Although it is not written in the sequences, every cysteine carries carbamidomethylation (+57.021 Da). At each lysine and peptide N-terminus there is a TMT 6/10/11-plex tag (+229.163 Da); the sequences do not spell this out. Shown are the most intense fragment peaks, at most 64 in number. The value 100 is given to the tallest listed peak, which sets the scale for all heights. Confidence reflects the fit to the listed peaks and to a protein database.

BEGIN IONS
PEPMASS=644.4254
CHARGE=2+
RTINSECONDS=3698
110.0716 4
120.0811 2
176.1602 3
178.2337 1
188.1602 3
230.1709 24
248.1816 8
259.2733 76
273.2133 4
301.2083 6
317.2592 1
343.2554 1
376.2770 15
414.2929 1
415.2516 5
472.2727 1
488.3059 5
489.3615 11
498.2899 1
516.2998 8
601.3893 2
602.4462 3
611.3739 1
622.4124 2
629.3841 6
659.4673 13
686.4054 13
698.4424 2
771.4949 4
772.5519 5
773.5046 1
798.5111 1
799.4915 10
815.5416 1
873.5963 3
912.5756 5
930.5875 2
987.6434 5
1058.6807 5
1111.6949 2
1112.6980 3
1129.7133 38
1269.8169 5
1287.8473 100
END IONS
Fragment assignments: 376.2770: y1 +K; 489.3615: y2 +L; 602.4462: y3 +I; 659.4673: y4 +G; 772.5519: y5 +L; 873.5963: y6 +T; 987.6434: y7 +N; 301.2083: b1 +A; 415.2516: b2 +N; 516.2998: b3 +T; 629.3841: b4 +L; 686.4054: b5 +G; 799.4915: b6 +I; 912.5756: b7 +L; 498.2899: b3-H2O; 611.3739: b4-H2O; 273.2133: a1; 488.3059: a3; 601.3893: a4; 771.4949: a6; 1287.8473: p; 230.1709: intact tag
Proposed peptide: ANTLGILK
Conf.: 0.99
Chemical formula: C53[13C]8H108N12[15N]2O15 | Mass error: +2.7 ppm | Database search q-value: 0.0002 | Protein match: N-acetylmuramic acid 6-phosphate etherase (murQ, Q45582) | Species: Bacillus subtilis | Observed mass: 1286.836 Da | Residues whose order the peaks leave open: none

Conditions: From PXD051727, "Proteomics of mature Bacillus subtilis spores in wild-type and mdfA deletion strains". The analysed material came from Bacillus subtilis PY79. Recorded for this sample: strain: PY79; material: mature spores; extract: high pH reversed-phase peptide fraction; fraction: 7. The proteins were cleaved with trypsin. Spectra from Orbitrap Fusion.